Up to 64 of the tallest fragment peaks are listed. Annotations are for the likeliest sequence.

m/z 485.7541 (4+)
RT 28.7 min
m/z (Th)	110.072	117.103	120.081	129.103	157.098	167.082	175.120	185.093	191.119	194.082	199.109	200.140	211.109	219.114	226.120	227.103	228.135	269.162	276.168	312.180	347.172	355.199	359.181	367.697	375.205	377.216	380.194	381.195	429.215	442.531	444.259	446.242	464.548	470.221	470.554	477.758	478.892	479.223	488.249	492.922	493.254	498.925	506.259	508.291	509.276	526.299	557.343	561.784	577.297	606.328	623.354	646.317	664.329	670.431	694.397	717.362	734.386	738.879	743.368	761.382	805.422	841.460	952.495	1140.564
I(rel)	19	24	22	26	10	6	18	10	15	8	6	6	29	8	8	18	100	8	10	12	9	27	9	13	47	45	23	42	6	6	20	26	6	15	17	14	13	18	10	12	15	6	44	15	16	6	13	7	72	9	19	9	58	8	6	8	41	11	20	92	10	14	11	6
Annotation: 175.120 is y1, 276.168 is y2, 377.216 is y3, 506.259 is y4, 577.297 is y5, 664.329 is y6, 761.382 is y7, 381.195 is y7(2+), 1140.564 is y11, 498.925 is y14(3+), 228.135 is b2, 375.205 is b3, 446.242 is b4, 477.758 is b9(2+), 488.249 is y4-H2O, 646.317 is y6-H2O, 743.368 is y7-H2O, 561.784 is y11-H2O(2+), 738.879 is y14-H2O(2+), 211.109 is b2-NH3, 429.215 is b4-NH3, 200.140 is a2, 157.098 is internal PS-CO, 167.082 is internal PS-H2O, 185.093 is internal PS, 191.119 is internal FA-CO, 199.109 is internal PE-CO, 219.114 is internal FA, 226.120 is internal PQ, 227.103 is internal PE, 347.172 is internal QFA, 355.199 is internal PEK, 380.194 is internal PGPQ, 509.276 is internal PEKPG, 606.328 is internal PEKPGP, 120.081 is imm(F)
Possible peptides:
#1 VQFAPEKPGPQPSAETTR | secure, 99%
Precursor mass error: +3.8 ppm | Matched intensity: 69% | Backbone bonds with an ion: 12 of 17 | Protein: Beta-arrestin-2 (ARRB2, P32121) | Residues: 172-189 | Organism: Homo sapiens | Residues the ladder does not order: V1-Q2, P5-K7, P8-G9, P10-Q11

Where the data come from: The sample comes from Homo sapiens. Digested with trypsin. Note that fragmentation was by HCD.